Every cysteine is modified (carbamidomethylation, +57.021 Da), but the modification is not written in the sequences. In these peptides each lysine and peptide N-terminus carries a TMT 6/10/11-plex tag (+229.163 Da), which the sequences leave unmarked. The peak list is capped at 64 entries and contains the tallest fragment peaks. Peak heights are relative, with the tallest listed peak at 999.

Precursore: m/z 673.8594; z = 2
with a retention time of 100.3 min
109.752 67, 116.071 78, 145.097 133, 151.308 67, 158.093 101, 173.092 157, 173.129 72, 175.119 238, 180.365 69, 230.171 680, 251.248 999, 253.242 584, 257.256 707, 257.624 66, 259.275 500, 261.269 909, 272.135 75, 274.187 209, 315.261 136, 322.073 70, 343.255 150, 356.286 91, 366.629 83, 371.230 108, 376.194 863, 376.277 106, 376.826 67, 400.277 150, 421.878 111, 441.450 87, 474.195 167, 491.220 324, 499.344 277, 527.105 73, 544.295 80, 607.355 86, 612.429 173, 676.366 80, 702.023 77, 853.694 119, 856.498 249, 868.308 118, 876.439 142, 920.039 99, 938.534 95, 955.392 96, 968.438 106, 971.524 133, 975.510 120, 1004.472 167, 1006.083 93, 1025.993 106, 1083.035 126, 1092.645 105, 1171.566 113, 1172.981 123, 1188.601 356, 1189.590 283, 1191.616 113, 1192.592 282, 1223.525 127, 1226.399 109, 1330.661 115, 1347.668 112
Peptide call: LGVIEDN[Deamidated]SNR, probability 0.99
Calculated monoisotopic mass: 1345.7040 Da; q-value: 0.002; Observed mass: 1345.704 Da
Fragment matches: y1-NH3 158.093 | y1 175.119 | intact tag 230.171 | y2-NH3 272.135 | a1 315.261 | b1 343.255 | y3 376.194 | b2 400.277 | y4-NH3 474.195 | y4 491.220 | b3 499.344 | b4 612.429 | b6 856.498 | b7 971.524 | y9 1004.472

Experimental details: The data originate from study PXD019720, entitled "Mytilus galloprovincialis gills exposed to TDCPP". Source species: Mytilus galloprovincialis. Conditions of this sample: run type: fraction series; material: gills; mixed conditions: control, solvent control (acetone) and TDCPP 10 µg/L at 7 and 28 days; extract: high pH reversed-phase peptide fraction; fraction: fraction 1. Protein digestion was performed with trypsin. The spectra were recorded on LTQ Orbitrap Elite.